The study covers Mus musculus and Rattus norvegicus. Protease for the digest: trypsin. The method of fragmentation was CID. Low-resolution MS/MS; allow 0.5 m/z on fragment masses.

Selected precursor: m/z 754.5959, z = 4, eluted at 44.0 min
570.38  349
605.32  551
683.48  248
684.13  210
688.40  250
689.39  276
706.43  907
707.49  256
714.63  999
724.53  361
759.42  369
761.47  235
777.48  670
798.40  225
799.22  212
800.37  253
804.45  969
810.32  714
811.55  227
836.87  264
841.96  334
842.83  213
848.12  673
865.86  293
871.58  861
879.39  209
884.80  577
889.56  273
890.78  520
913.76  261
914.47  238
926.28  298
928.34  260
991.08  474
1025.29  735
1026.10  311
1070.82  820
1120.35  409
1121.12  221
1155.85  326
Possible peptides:
1. SGALQIEQSEESDQGKYEC(+57.02)VATNSAGTR | 0.90
Mods: carbamidomethylation on C19; Formula: C121H195N37O51S; Theoretical neutral mass: 3014.3523 Da; Error: +0.7 ppm; Intensity explained: 33%; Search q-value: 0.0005; Residues whose order the peaks leave open: S1-I6, E7-S9, E10-S12, D13-Y17, E18-C19, N23-R28
Annotated peaks:
570.38  349 b6
605.32  551 y6
683.48  248 unassigned
684.13  210 unassigned
688.40  250 y7-H2O
689.39  276 y7-NH3
706.43  907 y7
707.49  256 y7 13C
714.63  999 unassigned
724.53  361 unassigned
759.42  369 unassigned
761.47  235 unassigned
777.48  670 y8
798.40  225 unassigned
799.22  212 unassigned
800.37  253 unassigned
804.45  969 unassigned
810.32  714 unassigned
811.55  227 unassigned
836.87  264 unassigned
841.96  334 unassigned
842.83  213 unassigned
848.12  673 unassigned
865.86  293 unassigned
871.58  861 unassigned
879.39  209 y16²⁺
884.80  577 unassigned
889.56  273 unassigned
890.78  520 unassigned
913.76  261 unassigned
914.47  238 b9
926.28  298 b17²⁺
928.34  260 unassigned
991.08  474 unassigned
1025.29  735 unassigned
1026.10  311 unassigned
1070.82  820 b19²⁺
1120.35  409 b20²⁺
1121.12  221 unassigned
1155.85  326 b21²⁺